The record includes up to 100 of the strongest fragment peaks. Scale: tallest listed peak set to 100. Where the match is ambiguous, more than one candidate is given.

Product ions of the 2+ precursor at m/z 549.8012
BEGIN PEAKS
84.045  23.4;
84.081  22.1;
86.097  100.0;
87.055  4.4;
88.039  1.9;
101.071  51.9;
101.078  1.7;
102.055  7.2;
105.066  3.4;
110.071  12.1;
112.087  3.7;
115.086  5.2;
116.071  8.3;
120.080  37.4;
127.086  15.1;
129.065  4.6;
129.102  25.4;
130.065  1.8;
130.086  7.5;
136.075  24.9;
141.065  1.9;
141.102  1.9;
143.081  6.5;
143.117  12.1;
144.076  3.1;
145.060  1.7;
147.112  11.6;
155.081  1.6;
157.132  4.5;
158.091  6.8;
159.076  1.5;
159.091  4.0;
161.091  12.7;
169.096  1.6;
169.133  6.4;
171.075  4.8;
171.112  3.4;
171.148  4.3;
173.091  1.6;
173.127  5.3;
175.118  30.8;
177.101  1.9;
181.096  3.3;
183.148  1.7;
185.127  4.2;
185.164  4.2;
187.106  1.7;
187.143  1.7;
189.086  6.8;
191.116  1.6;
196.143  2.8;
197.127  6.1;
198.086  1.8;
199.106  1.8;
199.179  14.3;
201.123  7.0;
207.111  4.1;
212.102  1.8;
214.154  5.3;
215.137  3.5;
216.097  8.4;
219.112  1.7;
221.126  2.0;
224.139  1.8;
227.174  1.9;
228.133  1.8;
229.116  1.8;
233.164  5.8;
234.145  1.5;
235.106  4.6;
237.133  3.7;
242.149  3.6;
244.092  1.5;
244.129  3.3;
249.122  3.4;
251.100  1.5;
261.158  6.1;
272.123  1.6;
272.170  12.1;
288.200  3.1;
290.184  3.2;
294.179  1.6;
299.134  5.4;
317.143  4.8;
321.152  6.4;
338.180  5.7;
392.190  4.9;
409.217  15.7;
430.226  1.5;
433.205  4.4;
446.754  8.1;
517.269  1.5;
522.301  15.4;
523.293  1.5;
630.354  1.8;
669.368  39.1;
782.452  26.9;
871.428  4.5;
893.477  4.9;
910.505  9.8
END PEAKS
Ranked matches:
- TSQLFIAYR: 99%
Theoretical neutral mass: 1097.5869 Da | Precursor error: +0.8 ppm | Share of listed intensity explained: 61% | Backbone bonds with an ion: 7 of 8 | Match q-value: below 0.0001 | Source protein: PPIase cyclophilin-type domain-containing protein (PTTT1_LOCUS21944, A0A8J9SLG8) | Residues the ladder does not order: T1-S2
What each peak is:
Q-NH3 immonium	84.045
L/I immonium	86.097
Q immonium	101.071
R-NH3 immonium	112.087
F immonium	120.080
Y immonium	136.075
int IA-CO	157.132
y1-NH3	158.091
a2	161.091
b2-H2O	171.075
y1	175.118
int IA	185.127
b2	189.086
int SQ-H2O	198.086
int AY-CO	207.111
int QL-CO	214.154
int SQ	216.097
int LF-CO	233.164
int AY	235.106
int QL	242.149
int LF	261.158
b3-H2O	299.134
b3	317.143
y2-NH3	321.152
y2	338.180
y3-NH3	392.190
y3	409.217
b4	430.226
y4	522.301
y5	669.368
y6	782.452
y7-NH3	893.477
y7	910.505

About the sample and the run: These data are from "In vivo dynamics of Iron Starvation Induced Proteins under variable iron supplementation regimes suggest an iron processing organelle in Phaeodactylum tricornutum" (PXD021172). Sample from Phaeodactylum tricornutum. Conditions of this sample: material: cells. Digestion: trypsin. MS used: Q Exactive Plus.